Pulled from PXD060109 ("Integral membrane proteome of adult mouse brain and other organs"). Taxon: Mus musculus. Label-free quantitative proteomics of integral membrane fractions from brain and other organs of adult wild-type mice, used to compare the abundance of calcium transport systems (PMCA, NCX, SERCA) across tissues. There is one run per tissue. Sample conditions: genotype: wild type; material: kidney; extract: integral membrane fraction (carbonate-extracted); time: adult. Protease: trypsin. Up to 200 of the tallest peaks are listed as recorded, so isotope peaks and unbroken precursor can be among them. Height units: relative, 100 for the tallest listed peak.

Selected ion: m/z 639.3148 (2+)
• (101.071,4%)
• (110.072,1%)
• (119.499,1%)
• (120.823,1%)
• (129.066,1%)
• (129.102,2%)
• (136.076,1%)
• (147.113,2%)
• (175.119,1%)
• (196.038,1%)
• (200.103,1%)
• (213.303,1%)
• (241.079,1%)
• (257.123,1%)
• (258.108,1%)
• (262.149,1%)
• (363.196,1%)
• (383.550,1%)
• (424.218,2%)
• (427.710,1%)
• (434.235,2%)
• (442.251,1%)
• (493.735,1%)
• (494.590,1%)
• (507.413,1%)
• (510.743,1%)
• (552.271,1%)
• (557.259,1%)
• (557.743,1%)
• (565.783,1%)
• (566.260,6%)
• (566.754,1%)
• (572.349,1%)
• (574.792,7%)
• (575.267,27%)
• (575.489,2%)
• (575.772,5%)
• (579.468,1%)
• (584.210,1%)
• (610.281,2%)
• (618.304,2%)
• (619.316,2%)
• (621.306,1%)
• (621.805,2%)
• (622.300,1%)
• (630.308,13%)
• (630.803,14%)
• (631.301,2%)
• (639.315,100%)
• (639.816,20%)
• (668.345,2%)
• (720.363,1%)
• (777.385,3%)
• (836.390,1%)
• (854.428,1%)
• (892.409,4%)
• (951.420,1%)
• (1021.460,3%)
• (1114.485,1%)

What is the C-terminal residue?
K, lysine.

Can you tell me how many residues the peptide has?
The peptide is 11 residues long.

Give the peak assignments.
147.11 y(1) +K; 424.22 y(4) +GGY; 610.28 y(6) +GE; 574.79 y(10)++; 442.25 b(3) +ERR; 668.35 b(5) +PE; 427.71 b(7)++ +GE; 566.26 b(10)++ +GGY; 129.10 y(1)-H2O; 565.78 y(10)-H2O++; 951.42 b(9)-NH3; 1114.49 b(10)-NH3; 557.26 b(10)-H2O++; 557.74 b(10)-NH3++; 630.31 prec-H2O++; 630.80 prec-NH3++; 639.32 prec++; 136.08 immonium Y; 631.30 prec-NH3++ iso1; 639.82 prec++ iso1

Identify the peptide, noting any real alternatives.
#1 ERRPEGEGGYK (0.95)

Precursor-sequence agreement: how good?
With a calculated m/z of 639.3153, the error comes to -0.8 ppm.

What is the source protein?
Cadherin-related family member 5 (Cdhr5, Q8VHF2), residues 764 to 774.

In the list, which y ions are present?
y1, y4, y6 and y10.

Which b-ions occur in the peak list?
b3, b5, b7 and b10.